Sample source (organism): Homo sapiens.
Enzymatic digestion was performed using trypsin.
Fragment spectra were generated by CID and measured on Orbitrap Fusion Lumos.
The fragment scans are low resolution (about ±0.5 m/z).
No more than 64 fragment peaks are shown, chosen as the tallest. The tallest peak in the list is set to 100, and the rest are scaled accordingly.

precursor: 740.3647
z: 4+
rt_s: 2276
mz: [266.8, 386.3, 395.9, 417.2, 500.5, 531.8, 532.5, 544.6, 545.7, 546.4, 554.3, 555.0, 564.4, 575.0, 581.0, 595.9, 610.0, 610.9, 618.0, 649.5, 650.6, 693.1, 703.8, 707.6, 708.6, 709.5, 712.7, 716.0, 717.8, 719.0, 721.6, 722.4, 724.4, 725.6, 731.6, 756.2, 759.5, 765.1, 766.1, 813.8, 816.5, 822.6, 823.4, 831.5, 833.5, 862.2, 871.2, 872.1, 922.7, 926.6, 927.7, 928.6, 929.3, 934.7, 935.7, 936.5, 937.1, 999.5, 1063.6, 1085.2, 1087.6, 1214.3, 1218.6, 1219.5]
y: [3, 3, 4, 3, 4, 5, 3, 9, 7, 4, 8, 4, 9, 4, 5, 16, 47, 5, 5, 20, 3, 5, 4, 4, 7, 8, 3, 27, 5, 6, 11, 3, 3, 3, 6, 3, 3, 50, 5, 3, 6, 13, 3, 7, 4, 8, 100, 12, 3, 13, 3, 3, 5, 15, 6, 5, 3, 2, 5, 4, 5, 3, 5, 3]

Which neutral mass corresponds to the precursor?
Evaluating 4 × (m/z − 1.00728) gives 2957.430 Da.

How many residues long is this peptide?
22 amino acid residues.

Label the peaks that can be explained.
[(532.5, "y2"), (1087.6, "y7"), (544.6, "y7++"), (721.6, "y11++"), (765.1, "y12++"), (871.2, "y14++"), (934.7, "y15++"), (1063.6, "y17++"), (709.5, "y17+++"), (386.3, "b1"), (833.5, "b5"), (1218.6, "b8"), (610.0, "b8++"), (716.0, "b10++"), (759.5, "b11++"), (831.5, "b13++"), (1085.2, "b18++"), (1214.3, "b20++"), (862.2, "y14-H2O++"), (816.5, "b5-NH3"), (649.5, "y9++ or b9-H2O++"), (822.6, "y13++ or b13-H2O++"), (1219.5, "b8 iso1")]

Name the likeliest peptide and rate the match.
(+229.16)-RSEAC(+57.02)PC(+57.02)QPDSGSPLPAEEEK(+229.16)R, secure, 99%

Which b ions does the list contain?
b1, b5, b8, b10, b11, b13, b18 and b20.

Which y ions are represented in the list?
y2, y7, y11, y12, y14, y15 and y17.

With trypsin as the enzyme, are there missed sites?
Uncut after R1 and K21; total 2.